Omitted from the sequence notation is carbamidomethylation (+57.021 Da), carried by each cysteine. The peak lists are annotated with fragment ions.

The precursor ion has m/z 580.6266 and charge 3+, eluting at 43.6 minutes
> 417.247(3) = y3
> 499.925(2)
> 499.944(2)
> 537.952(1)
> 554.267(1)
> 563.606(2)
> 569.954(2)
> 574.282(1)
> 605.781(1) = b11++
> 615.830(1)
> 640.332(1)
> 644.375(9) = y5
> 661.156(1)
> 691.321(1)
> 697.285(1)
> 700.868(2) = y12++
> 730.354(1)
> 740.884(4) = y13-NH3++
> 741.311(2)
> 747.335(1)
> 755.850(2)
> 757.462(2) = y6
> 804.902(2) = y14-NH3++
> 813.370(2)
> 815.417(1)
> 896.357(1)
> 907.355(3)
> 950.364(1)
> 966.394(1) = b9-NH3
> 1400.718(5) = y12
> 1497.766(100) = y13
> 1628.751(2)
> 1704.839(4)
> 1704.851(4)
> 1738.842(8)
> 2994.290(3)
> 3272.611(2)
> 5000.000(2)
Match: NQPGDRDEALNILER, probability 90%
PTMs: none; Elemental formula: C71H118N24O27; Precursor mass error: -1.1 ppm; Share of listed intensity explained: 70%; Backbone bonds with an ion: 6 of 14; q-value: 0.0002; Measured neutral mass: 1738.858 Da

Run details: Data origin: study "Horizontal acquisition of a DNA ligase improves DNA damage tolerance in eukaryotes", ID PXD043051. The sample comes from Adineta vaga. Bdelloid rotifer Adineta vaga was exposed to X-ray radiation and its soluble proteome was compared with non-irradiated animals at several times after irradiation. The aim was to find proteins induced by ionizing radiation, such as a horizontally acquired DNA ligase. Sample conditions: material: whole animal soluble protein extract. The proteins had been digested by trypsin. Acquired on timsTOF Pro.